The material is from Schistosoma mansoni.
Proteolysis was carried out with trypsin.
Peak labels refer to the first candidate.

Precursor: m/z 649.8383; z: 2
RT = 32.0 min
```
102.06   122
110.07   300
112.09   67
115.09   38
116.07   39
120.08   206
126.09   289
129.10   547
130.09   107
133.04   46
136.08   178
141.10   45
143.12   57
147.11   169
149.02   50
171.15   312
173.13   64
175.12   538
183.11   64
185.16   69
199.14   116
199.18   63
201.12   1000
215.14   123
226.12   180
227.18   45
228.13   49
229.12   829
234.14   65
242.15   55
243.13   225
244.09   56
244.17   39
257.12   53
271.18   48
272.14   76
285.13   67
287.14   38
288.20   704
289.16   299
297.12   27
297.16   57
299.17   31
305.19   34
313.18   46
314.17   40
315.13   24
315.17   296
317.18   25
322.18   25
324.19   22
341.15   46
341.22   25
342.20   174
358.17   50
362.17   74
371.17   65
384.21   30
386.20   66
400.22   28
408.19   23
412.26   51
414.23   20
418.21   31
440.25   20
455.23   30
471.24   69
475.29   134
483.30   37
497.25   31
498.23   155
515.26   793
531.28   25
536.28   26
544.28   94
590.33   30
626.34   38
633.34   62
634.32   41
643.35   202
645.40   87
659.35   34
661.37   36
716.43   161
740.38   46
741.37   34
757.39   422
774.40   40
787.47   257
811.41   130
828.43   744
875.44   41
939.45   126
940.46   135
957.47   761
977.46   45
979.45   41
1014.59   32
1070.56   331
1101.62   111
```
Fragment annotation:
  102.06 E immonium
  112.09 R-17 immonium
  175.12 y1
  199.18 LL-28 internal
  201.12 a2
  215.14 LE-28 internal
  227.18 LL internal
  229.12 b2
  243.13 LE internal
  244.09 EN internal
  272.14 y2-17
  289.16 y2
  297.12 EAN-18 internal
  315.13 EAN internal
  322.18 y5^2
  324.19 b3-18
  341.15 PEN internal
  342.20 b3
  418.21 y3
  471.24 b4
  498.23 y4-17
  515.26 y4
  643.35 y5
  757.39 y6
  811.41 y7-17
  828.43 y7
  957.47 y8
  1070.56 y9
Interpretation: DLLEANKPENR
Estimated confidence: confident, 99%
Chemical formula: C54H91N17O20; Calculated mass: 1297.6626 Da; Mass error: -0.4 ppm; Matched intensity: 52%; Cleavages seen: 9 of 10; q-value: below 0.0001; Species: Schistosoma mansoni; Order not shown by the fragments: D1-L2